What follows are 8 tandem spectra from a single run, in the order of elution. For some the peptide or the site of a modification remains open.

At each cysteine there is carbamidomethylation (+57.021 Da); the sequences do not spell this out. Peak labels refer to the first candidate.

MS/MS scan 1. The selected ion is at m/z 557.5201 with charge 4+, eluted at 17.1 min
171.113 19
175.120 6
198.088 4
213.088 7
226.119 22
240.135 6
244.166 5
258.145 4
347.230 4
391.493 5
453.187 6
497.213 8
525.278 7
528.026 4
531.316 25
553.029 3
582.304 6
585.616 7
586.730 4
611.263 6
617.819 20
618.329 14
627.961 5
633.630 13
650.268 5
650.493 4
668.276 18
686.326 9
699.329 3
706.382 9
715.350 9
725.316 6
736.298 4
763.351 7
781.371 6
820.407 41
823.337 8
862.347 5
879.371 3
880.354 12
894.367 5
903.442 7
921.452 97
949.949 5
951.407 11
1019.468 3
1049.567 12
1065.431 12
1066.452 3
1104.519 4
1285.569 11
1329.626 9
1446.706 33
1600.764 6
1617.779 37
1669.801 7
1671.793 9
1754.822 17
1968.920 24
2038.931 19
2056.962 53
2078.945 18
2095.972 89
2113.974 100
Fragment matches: nothing assigned
Ranked matches: not identified

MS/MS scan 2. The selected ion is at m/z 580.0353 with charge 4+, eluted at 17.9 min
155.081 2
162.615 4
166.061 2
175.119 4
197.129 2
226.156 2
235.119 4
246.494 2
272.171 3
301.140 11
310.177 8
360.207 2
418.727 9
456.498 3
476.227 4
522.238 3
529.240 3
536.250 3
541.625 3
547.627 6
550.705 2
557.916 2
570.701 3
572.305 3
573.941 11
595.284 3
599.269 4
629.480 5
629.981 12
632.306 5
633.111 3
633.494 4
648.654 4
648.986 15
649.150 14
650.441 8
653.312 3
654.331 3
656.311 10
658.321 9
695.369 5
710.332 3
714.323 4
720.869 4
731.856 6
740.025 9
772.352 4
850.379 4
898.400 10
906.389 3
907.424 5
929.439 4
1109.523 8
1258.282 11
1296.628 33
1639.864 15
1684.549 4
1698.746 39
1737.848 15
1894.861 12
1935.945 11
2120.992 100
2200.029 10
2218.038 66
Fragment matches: 310.177 [y2] | 695.369 [y6] | 658.321 [y11^2] | 731.856 [y12^2] | 2120.992 [y17] | 2218.038 [y18] | 1109.523 [y18^2] | 740.025 [y18^3] | 197.129 [b2] | 1894.861 [b16] | 632.306 [b16^3] | 907.424 [y8-18] | 2200.029 [y18-18] | 572.305 [b5-18] | 235.119 [internal PH] | 522.238 [internal HQQQ]
Ranked matches:
1. VPHQQQHFHRPDN[Deamidated]GTNIYK - low, 40%

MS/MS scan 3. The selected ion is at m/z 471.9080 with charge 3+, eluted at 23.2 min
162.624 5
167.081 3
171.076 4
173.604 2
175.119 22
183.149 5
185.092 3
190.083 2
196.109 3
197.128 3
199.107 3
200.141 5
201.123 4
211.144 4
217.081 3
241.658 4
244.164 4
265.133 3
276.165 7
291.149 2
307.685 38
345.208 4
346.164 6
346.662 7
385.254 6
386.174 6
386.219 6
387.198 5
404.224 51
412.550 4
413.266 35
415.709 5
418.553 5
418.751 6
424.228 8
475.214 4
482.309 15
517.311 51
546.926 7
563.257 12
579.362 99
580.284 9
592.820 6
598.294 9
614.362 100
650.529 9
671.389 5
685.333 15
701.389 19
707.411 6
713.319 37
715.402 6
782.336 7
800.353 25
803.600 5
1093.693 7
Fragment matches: 175.119 [y1] | 276.165 [y2] | 404.224 [y3] | 517.311 [y4] | 614.362 [y5] | 307.685 [y5^2] | 701.389 [y6] | 592.820 [y10^2] | 386.174 [b3] | 713.319 [b6] | 800.353 [b7] | 386.219 [y3-18] | 387.198 [y3-17] | 782.336 [b7-18] | 167.081 [internal SP-18] | 183.149 [internal PL-28] | 185.092 [internal SP] | 199.107 [internal PT] | 211.144 [internal PL] | 217.081 [internal ES]
Ranked matches:
1. N[Deamidated]NRPTESPLQTR - low, 60%
2. NN[Deamidated]RPTESPLQTR - low, 40%

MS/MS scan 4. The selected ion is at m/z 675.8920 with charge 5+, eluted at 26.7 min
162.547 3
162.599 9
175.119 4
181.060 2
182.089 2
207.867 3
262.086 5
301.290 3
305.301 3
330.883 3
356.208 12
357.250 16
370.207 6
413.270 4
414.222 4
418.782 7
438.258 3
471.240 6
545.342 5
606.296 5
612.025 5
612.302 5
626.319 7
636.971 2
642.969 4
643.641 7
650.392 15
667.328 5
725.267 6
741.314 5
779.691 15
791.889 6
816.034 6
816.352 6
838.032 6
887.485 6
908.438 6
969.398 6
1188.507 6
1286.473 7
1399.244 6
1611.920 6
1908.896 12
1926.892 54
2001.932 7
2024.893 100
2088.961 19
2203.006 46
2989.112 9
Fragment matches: 175.119 [y1] | 545.342 [y4] | 887.485 [y8] | 908.438 [y19^2] | 2088.961 [y22] | 262.086 [b2] | 725.267 [b7]
Ranked matches:
1. NM[Oxidation]YAGGDSTQMN[Deamidated]GDTPHSGGQGGGGHAVGDELKR - low, 55%

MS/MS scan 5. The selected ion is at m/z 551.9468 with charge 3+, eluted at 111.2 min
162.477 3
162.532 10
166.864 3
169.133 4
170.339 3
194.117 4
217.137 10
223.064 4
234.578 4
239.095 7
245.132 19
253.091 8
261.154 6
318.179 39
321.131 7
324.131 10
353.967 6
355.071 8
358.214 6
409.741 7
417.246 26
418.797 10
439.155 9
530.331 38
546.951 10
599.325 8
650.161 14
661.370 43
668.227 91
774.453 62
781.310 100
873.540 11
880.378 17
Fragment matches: 261.154 [y2] | 318.179 [y3] | 417.246 [y4] | 530.331 [y5] | 661.370 [y6] | 774.453 [y7] | 253.091 [b2] | 324.131 [b3] | 439.155 [b4] | 668.227 [b6] | 781.310 [b7] | 880.378 [b8] | 217.137 [internal IM-28] | 245.132 [internal IM] | 358.214 [internal IML]
Ranked matches:
1. DHADNN[Deamidated]IVIMLVGNK - moderate, 70%
2. DHADN[Deamidated]NIVIMLVGNK - very low, 25%

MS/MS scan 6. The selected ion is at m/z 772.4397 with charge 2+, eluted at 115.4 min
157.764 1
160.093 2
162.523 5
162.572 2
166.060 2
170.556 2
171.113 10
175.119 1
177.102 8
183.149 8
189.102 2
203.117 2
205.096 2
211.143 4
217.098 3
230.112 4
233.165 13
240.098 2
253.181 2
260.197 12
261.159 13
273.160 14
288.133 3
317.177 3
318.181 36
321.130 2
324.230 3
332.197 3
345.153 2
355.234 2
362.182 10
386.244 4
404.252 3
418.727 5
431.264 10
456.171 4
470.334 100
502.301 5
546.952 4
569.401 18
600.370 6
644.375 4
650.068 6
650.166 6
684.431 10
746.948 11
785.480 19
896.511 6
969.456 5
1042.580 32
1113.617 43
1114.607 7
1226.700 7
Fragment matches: nothing assigned
Ranked matches: no confident match

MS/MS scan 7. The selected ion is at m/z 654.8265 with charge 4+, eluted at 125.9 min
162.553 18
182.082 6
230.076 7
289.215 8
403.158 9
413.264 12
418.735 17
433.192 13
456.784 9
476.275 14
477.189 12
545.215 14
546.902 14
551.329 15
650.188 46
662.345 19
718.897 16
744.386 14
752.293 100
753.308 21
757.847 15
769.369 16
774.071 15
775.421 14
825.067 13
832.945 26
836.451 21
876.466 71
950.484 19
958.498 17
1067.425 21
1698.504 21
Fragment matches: nothing assigned
Ranked matches: no reliable match

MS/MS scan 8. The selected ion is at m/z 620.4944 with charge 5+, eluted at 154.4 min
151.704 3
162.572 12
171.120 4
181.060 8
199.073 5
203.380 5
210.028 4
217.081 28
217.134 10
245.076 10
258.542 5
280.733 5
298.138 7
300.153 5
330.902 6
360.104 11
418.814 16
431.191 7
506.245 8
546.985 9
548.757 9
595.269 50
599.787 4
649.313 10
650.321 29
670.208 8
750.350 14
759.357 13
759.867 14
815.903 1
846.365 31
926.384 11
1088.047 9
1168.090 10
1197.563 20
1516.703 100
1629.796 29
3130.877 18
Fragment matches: 595.269 [y4] | 298.138 [y4^2] | 846.365 [y6] | 548.757 [y8^2] | 1197.563 [y9] | 1516.703 [y12] | 506.245 [y12^3] | 1629.796 [y13] | 245.076 [b2] | 360.104 [b3] | 926.384 [b7] | 750.350 [y12-17^2] | 217.081 [a2] | 431.191 [internal PFAD]
Ranked matches:
1. DEDFYKQPFADLIGYVTHINHPCYR - high, 90%

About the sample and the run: The sample was taken from Carassius carassius. The protein sample was treated with trypsin for digestion. The experiment used Q Exactive as its mass spectrometer.